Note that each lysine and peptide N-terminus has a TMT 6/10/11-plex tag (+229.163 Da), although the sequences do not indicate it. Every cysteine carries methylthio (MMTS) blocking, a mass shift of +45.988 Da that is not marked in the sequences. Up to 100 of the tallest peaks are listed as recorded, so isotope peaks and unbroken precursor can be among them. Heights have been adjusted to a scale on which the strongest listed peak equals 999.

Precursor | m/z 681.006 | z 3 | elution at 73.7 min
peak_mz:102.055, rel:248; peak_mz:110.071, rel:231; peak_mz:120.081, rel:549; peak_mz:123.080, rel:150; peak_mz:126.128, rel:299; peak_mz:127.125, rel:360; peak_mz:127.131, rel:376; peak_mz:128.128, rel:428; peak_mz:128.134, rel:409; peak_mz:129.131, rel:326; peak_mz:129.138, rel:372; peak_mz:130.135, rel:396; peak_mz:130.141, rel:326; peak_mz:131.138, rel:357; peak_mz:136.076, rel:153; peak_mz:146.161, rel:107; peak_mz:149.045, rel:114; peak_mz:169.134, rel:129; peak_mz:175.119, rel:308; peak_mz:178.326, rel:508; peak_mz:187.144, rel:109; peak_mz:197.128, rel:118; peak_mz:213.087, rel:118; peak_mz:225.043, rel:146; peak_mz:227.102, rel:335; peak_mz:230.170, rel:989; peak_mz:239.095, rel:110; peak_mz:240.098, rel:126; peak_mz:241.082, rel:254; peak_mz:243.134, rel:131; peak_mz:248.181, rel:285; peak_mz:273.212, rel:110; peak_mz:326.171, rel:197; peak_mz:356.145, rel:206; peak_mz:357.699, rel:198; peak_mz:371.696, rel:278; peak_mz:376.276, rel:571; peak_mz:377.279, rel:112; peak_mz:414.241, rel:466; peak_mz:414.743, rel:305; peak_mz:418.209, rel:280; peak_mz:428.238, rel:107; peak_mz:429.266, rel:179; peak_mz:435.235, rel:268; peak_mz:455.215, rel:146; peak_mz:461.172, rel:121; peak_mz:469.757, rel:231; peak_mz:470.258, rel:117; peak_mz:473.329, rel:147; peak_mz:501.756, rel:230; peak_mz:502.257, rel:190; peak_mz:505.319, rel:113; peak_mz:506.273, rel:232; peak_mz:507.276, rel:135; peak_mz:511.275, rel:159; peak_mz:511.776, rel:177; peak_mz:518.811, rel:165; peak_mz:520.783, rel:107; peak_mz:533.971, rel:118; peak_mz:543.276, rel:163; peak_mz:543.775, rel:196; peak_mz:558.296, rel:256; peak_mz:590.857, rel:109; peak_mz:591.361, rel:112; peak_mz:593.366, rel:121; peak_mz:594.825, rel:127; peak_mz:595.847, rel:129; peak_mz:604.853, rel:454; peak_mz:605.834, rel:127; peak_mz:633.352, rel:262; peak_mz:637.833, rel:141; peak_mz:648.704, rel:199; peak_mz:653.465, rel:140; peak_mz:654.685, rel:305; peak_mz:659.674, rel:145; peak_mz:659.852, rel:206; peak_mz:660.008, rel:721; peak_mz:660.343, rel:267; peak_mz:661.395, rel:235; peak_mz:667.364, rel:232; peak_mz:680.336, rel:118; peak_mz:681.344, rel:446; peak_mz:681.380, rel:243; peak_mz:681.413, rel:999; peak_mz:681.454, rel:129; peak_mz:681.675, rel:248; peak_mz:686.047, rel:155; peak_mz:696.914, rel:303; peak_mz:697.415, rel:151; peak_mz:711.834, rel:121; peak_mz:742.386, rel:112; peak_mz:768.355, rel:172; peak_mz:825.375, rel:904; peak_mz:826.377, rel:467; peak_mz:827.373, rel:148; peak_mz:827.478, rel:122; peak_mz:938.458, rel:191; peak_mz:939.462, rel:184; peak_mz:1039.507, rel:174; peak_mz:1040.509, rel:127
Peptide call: RLY[+79.9663]IM[+15.9949]TLGCLAPYR, firm, 99%
PTMs: phosphorylation on Y3 and oxidation on M5
Formula: C85[13C]4H147N21[15N]O24PS3
Explained intensity: 40%
Backbone bonds with an ion: 10 of 13
Protein: N-alpha-acetyltransferase 50 (Naa50, Q6PGB6)
Protein's organism: Mus musculus
Neutral mass: 2039.996 Da
Stretches of unproven order: R1-Y3, P12-Y13
Fragment annotation: 230.170 whole tag | 825.375 y7 | 826.377 y7 isotope | 128.128 reporter | 128.134 reporter | 130.135 reporter | 127.131 reporter | 129.138 reporter | 127.125 reporter | 131.138 reporter | 129.131 reporter | 130.141 reporter | 175.119 y1 | 126.128 reporter | 418.209 y3-17 | 371.696 b3^2 | 435.235 y3 | 506.273 y4 | 501.756 b5^2 | 543.775 b6-18^2 isotope | 938.458 y8 | 502.257 b5^2 isotope | 939.462 y8 isotope | 1039.507 y9 | 768.355 y6 | 543.276 b6-18^2 | 136.076 immonium Y | 827.373 y7 2nd isotope | 659.674 precursor-64^3 | 507.276 y4 isotope | 1040.509 y9 isotope | 711.834 b9^2 | 742.386 b3 | 428.238 b4^2

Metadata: Sample from Mus musculus. Recorded for this sample: strain: C57BL/6J; material: quadriceps muscle; extract: TiO2 phosphopeptide enrichment (acetyl-lysine flow-through); sex: male; mixed groups: young, aged, aged + Corylin, pooled reference. Protein digestion was performed with trypsin. MS/MS acquired on Orbitrap Fusion Lumos.